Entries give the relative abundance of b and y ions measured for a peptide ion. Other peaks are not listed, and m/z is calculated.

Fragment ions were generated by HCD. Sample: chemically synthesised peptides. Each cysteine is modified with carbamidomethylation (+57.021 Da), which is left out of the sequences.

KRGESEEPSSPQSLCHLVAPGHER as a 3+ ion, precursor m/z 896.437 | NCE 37
175.1190 0.26 (y1), 285.2033 0.04 (b2)
304.1616 0.06 (y2), 441.2205 0.03 (y3)
457.2223 0.03 (b8^2), 471.2674 0.04 (b4)
498.2419 0.07 (y4), 508.2752 0.06 (y9^2)
544.2543 0.09 (b10^2), 588.2905 0.08 (y10^2)
592.7808 0.03 (b11^2), 595.2947 0.73 (y5)
656.8101 0.05 (b12^2), 666.3318 0.68 (y6)
687.3420 0.12 (b6), 688.3486 0.06 (y12^2)
700.3260 0.09 (b13^2), 765.4002 1.00 (y7)
800.9043 0.10 (y14^2), 816.3846 0.39 (b7)
844.4203 0.03 (y15^2), 878.4843 0.67 (y8)
887.9363 0.04 (y16^2), 905.4128 0.16 (b16^2)
936.4627 0.05 (y17^2), 961.9549 0.11 (b17^2)
1000.4694 0.07 (b9), 1011.4891 0.08 (b18^2)
1015.5432 0.41 (y9), 1047.0077 0.04 (b19^2)
1087.5015 0.18 (b10), 1175.5739 0.29 (y10)
1288.6580 0.09 (y11), 1312.6128 0.05 (b12)
1375.6899 0.10 (y12), 1399.6448 0.04 (b13)
1512.7289 0.04 (b14), 1672.7595 0.04 (b15)

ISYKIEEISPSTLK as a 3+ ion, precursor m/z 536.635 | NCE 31
147.1128 0.27 (y1), 201.1234 0.40 (b2)
260.1969 0.09 (y2), 273.1683 0.33 (y5^2)
316.6843 0.20 (y6^2), 361.2445 0.07 (y3)
432.2291 0.08 (b7^2), 448.2766 0.13 (y4)
492.2816 0.31 (b4), 502.2690 0.02 (y9^2)
532.2871 0.07 (b9^2), 545.3293 1.00 (y5)
605.3657 0.06 (b5), 622.8585 0.37 (y11^2)
632.3614 0.98 (y6), 704.3901 0.39 (y12^2)
734.4083 0.09 (b6), 745.4454 0.23 (y7)
747.9061 0.98 (y13^2), 863.4509 0.55 (b7)
874.4880 0.19 (y8), 976.5350 0.06 (b8)
1003.5306 0.40 (y9), 1063.5670 0.02 (b9)
1116.6146 0.32 (y10), 1244.7096 0.02 (y11)

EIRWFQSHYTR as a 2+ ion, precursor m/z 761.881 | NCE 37
175.1190 1.00 (y1), 243.1339 0.08 (b2)
276.1666 0.10 (y2), 399.2350 0.16 (b3)
439.2299 0.13 (y3), 562.7672 0.05 (y8^2)
576.2889 0.09 (y4), 624.3015 0.05 (b9^2)
663.3209 0.17 (y5), 697.3598 0.39 (y10^2)
732.3828 0.06 (b5), 791.3795 0.15 (y6)
860.4413 0.10 (b6), 938.4479 0.23 (y7)
947.4734 0.15 (b7), 1084.5323 0.07 (b8)
1124.5272 0.21 (y8)

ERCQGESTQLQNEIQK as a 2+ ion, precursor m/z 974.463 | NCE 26
147.1128 0.09 (y1), 275.1714 0.59 (y2)
388.2554 0.34 (y3), 517.2980 0.15 (y4)
631.3409 0.36 (y5), 659.2962 0.11 (b11^2)
759.3995 0.16 (y6), 760.3043 0.31 (b6)
780.8390 1.00 (b13^2), 837.3810 0.13 (b14^2)
847.3363 0.09 (b7), 872.4836 0.29 (y7)
901.4103 0.41 (b15^2), 909.9418 0.71 (y15^2)
1076.4425 0.29 (b9), 1188.6219 0.30 (y10)
1189.5266 0.40 (b10), 1317.5852 0.17 (b11)
1560.6707 0.12 (b13), 1673.7548 0.12 (b14)

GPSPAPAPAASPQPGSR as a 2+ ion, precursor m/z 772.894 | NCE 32
155.0815 0.09 (b2), 175.1190 0.03 (y1)
242.1135 0.16 (b3), 262.1510 0.01 (y2)
319.1725 0.01 (y3), 339.1663 0.06 (b4)
410.2034 0.24 (b5), 416.2252 0.15 (y4)
484.2514 0.53 (y10^2), 507.2562 0.02 (b6)
519.7700 0.03 (y11^2), 568.2964 0.30 (y12^2)
578.2933 0.15 (b7), 603.8149 0.05 (y13^2)
641.3365 0.18 (y6), 652.3413 0.33 (y14^2)
695.8573 0.03 (y15^2), 728.3686 0.15 (y7)
744.3837 0.01 (y16^2), 746.3832 0.02 (b9)
799.4057 0.12 (y8), 817.4203 0.02 (b10)
870.4428 0.06 (y9), 904.4523 0.02 (b11)
967.4955 0.87 (y10), 1038.5327 0.11 (y11)
1129.5636 0.02 (b13), 1135.5854 1.00 (y12)
1206.6226 0.12 (y13), 1303.6753 0.11 (y14)
1390.7074 0.12 (y15)

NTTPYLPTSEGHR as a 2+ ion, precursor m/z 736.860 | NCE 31
175.1190 0.19 (y1), 216.0979 0.31 (b2)
317.1456 0.05 (b3), 369.1993 0.08 (y3)
392.1908 0.07 (y7^2), 448.7329 0.05 (y8^2)
530.2645 0.05 (y9^2), 577.2617 0.04 (b5)
578.7909 0.21 (y10^2), 629.3148 0.06 (y11^2)
783.3744 0.94 (y7), 896.4584 0.21 (y8)
1059.5217 0.05 (y9), 1156.5746 1.00 (y10)

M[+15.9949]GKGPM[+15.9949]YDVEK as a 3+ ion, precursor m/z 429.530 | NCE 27
147.1128 0.66 (y1), 276.1554 0.22 (y2)
317.6380 0.10 (b6^2), 327.1607 0.19 (y5^2)
375.2238 0.42 (y3), 449.2048 0.11 (y7^2)
456.6831 0.17 (b8^2), 477.7155 0.14 (y8^2)
490.2508 0.60 (y4), 541.7630 0.11 (y9^2)
570.2737 0.81 (y10^2), 653.3141 1.00 (y5)
954.4237 0.15 (y8)

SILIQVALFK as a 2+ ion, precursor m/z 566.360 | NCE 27
147.1128 0.06 (y1), 201.1234 0.66 (b2)
294.1812 0.08 (y2), 314.2074 0.46 (b3)
353.2183 0.04 (y6^2), 407.2653 0.07 (y3)
409.7604 0.06 (y7^2), 427.2915 0.05 (b4)
466.3024 0.16 (y8^2), 478.3024 0.12 (y4)
577.3708 0.18 (y5), 705.4294 0.74 (y6)
818.5134 0.65 (y7), 931.5975 1.00 (y8)

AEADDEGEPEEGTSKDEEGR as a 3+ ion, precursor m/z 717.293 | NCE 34
175.1190 0.03 (y1), 201.0870 0.49 (b2)
232.1404 0.10 (y2), 272.1241 0.06 (b3)
361.1830 0.06 (y3), 387.1510 0.03 (b4)
410.6934 0.02 (y7^2), 489.7280 0.04 (y9^2)
490.2256 0.09 (y4), 554.2493 0.07 (y10^2)
605.2526 0.08 (y5), 618.7706 0.05 (y11^2)
667.2969 1.00 (y12^2), 731.8182 0.07 (y13^2)
733.3475 0.04 (y6), 760.3290 0.22 (y14^2)
820.3795 0.08 (y7), 824.8503 0.14 (y15^2)
882.3638 0.13 (y16^2), 921.4272 0.05 (y8)
939.8772 0.12 (y17^2), 975.3958 0.19 (y18^2)
978.4487 0.15 (y9), 1107.4912 0.10 (y10)
1236.5338 0.06 (y11), 1333.5867 0.30 (y12)